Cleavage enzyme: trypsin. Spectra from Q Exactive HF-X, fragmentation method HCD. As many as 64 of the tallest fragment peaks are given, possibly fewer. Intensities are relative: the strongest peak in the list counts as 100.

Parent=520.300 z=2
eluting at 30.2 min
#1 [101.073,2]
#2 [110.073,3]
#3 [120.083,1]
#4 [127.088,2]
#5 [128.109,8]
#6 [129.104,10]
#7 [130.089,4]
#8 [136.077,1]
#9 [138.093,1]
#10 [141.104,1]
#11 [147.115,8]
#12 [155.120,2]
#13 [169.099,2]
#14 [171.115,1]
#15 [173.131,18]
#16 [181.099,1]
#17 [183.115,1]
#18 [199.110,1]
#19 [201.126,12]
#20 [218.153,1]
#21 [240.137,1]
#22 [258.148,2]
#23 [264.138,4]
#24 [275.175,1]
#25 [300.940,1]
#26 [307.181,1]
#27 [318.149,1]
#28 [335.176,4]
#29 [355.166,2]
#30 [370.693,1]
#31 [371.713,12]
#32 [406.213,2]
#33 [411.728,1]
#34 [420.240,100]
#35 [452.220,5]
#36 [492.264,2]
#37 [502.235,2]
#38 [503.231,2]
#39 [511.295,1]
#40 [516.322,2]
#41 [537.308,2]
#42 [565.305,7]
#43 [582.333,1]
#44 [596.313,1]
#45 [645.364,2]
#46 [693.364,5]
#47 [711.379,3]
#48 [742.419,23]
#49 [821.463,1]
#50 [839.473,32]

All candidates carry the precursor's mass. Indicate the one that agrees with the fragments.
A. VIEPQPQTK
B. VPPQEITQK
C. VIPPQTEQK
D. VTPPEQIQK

D, peptide VTPPEQIQK.

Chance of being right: 0.99
Explained peaks:
147.12  y1
275.18  y2
516.32  y4
645.36  y5
742.42  y6
371.71  y6++
839.47  y7
420.24  y7++
201.13  b2
129.10  y1-H2O
130.09  y1-NH3
258.15  y2-NH3
821.46  y7-H2O
411.73  y7-NH3++
183.12  b2-H2O
173.13  a2
511.30  p-H2O++
171.12  internal TP-CO
181.10  internal TP-H2O
199.11  internal TP
355.17  internal PEQ
452.22  internal PPEQ
565.31  internal PPEQI
596.31  internal PEQIQ
693.36  internal PPEQIQ
101.07  immonium Q